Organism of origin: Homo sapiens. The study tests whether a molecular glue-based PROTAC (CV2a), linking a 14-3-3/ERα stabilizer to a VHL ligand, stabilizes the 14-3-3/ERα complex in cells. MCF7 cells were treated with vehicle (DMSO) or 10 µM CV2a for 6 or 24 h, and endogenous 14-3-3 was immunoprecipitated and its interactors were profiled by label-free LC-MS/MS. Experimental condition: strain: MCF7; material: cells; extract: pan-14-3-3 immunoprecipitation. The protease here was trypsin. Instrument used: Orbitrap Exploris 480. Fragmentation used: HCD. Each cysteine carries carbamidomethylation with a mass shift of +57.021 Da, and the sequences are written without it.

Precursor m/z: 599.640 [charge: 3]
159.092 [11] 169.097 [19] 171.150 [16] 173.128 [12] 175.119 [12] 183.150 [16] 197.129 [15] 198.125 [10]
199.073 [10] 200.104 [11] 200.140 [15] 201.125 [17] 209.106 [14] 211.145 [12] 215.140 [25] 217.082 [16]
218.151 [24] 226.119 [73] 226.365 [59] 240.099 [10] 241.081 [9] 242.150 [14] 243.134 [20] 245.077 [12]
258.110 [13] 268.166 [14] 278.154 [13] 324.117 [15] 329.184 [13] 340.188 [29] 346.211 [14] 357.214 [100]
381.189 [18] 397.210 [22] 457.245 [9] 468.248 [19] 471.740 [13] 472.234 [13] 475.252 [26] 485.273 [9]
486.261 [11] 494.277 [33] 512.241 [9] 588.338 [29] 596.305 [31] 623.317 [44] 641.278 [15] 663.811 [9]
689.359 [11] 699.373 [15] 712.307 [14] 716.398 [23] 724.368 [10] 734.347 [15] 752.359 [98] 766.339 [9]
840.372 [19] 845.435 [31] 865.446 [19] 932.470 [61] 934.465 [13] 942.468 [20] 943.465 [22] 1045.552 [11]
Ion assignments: y2-H2O 200.140, y2-NH3 201.125, b2 209.106, y2 218.151, y3-NH3 329.184, y3 346.211, b4 381.189, y4-H2O 457.245, y4 475.252, b5 494.277, y5 588.338, b6 623.317, y6-NH3 699.373, y6 716.398, a7 724.368, b7-H2O 734.347, b7 752.359, y7 845.435, b8 865.446, y8 932.470, b9-H2O 934.465, y9 1045.552
Assignment: HATALEELSEQLEQAK
Certainty: 0.99
Protein: Myosin-10 (MYH10, P35580)
Location: 1201-1216
Species: Homo sapiens
Probably co-isolated: EDPLGEAQPQI [z=2] - b2 245.077, y3 357.214, y4 485.273, b6 641.278, b8 840.372